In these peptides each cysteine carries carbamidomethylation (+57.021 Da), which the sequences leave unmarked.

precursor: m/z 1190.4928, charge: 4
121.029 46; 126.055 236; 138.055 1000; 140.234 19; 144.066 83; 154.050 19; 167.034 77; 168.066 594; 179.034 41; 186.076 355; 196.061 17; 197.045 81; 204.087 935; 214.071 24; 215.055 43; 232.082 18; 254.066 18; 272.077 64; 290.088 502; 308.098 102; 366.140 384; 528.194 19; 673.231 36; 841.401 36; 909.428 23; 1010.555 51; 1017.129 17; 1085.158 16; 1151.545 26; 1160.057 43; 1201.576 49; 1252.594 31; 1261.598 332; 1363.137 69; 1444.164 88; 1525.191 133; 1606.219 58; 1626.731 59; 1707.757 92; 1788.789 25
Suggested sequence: none found
Precursor neutral mass: 4757.942 Da

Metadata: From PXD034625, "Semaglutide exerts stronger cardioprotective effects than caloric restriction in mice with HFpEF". The sample under study is from Mus musculus. Conditions of this sample: material: blood plasma. Proteins were proteolysed with trypsin. Tandem mass spectra were obtained by HCD.